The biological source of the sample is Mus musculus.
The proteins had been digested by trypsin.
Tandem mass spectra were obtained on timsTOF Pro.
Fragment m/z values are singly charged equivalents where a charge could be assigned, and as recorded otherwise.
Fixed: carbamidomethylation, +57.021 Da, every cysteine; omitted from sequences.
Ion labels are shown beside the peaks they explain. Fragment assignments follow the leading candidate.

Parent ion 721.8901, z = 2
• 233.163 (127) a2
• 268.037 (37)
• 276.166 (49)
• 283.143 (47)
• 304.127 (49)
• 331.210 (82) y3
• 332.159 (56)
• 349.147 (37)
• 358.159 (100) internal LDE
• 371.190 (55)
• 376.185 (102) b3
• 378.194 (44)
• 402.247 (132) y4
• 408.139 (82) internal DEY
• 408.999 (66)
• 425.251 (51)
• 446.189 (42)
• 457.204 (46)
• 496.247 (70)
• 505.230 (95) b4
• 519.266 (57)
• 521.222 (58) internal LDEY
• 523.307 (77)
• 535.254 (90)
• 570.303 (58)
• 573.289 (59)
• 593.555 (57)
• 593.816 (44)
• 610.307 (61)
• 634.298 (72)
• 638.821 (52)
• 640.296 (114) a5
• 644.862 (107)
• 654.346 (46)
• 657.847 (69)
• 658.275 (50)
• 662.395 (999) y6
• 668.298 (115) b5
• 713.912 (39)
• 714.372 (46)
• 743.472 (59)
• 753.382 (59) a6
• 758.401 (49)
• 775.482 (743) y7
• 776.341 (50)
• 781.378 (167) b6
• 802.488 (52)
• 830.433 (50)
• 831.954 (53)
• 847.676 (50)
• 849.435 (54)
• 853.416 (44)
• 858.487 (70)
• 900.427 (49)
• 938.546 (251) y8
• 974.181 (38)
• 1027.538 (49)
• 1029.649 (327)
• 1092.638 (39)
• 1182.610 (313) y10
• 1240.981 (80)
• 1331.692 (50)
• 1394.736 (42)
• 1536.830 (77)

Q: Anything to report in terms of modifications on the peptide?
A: No reportable modification.

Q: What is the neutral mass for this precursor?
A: Mass (neutral) 1441.766 Da, computed as (m/z − 1.00728) × 2.

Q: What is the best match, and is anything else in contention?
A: FLDEYIFLAVGR
Assignment confidence: 99%

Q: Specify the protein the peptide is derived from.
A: Putative ATP-dependent RNA helicase Pl10 (D1Pas1, P16381), residues 395 to 406 (shared; other genes: 2).

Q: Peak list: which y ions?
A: y3, y4, y6, y7, y8 and y10.